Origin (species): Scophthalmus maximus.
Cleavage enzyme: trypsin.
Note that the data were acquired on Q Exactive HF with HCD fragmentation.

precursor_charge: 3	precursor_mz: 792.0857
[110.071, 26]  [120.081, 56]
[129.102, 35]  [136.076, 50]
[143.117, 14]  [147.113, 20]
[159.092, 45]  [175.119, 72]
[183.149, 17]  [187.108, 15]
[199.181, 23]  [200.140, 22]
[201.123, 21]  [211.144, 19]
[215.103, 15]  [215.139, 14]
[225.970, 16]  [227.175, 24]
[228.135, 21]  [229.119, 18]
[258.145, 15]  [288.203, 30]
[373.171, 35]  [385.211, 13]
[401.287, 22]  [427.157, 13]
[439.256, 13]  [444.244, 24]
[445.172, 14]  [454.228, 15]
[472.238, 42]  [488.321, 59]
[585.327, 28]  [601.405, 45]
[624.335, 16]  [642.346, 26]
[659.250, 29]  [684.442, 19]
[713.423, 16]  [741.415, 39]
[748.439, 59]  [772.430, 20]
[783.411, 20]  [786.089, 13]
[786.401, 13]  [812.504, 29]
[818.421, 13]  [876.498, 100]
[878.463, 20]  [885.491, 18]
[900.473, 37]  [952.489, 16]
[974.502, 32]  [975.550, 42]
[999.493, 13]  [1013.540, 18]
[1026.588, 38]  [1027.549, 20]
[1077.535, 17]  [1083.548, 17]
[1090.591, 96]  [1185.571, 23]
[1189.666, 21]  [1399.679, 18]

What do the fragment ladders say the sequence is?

The uncharged mass of the precursor at m/z 792.0857 (3+) is 2373.235 Da.

y series from the C-terminal end, starting value H2O + H+ (19.018):
y1 175.119: +156.101 = R
y2 288.203: +113.084 = L/I
y3 401.287: +113.084 = L/I
y4 488.321: +87.034 = S
y5 601.405: +113.084 = L/I
y6 748.439: +147.034 = M(+15.99)
y7 876.498: +128.059 = Q
y9 1090.591: +214.093 = possibly D + V
y10 1189.666: +99.075 = V
MH+ - last y ion: 1184.58 = an unread stretch

Stepping through the b ions from the N-terminus, beginning from a proton (1.007):
b ion 258.145: +257.138 = possibly E + K, or R + T
b ion 373.171: +115.026 = D
b ion 472.238: +99.067 = V
b ion 585.327: +113.089 = L/I
b ion 642.346: +57.019 = G
b ion 741.415: +99.069 = V
b ion 1185.571: +444.156 = an unread stretch
b ion 1399.679: +214.108 = possibly D + V

The complement of y 1090.591 lies 115.02 from b 1399.679: D
The complement of y 876.498 lies 99.07 from b 1399.679: V

From these steps alone: {257.138}DVLGV{444.156}VDVQM(ox)LSLLR. Read L as L or I.

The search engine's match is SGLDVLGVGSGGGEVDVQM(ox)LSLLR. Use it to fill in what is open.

SGL accounts for the 257.138 gap (calc. 257.138).
GSGGGE accounts for the 444.156 gap (calc. 444.160).
Peptide mass: 2373.221 Da (calculated).

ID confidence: 0.90
Marked peaks: 175.119 is y1+ | 187.108 is int(DV-CO) | 199.181 is int(LL-CO) | 200.140 is int(VQ-CO) | 201.123 is int(LS) | 215.103 is int(DV) | 227.175 is int(LL) | 228.135 is int(VQ) | 229.119 is int(LD) | 258.145 is b3+ | 288.203 is y2+ | 373.171 is b4+ | 385.211 is int(GLDV) | 401.287 is y3+ | 444.244 is a5+ | 454.228 is b5-H2O+ | 472.238 is b5+ | 488.321 is y4+ | 585.327 is b6+ | 601.405 is y5+ | 624.335 is b7-H2O+ | 642.346 is b7+ | 684.442 is y6-CH4SO+ | 713.423 is a8+ | 741.415 is b8+ | 748.439 is y6+ | 786.089 is precursor-H2O+++ | 786.401 is precursor-NH3+++ | 812.504 is y7-CH4SO+ | 876.498 is y7+ | 1026.588 is y9-CH4SO+ | 1090.591 is y9+ | 1185.571 is b14+ | 1189.666 is y10+ | 1399.679 is b16+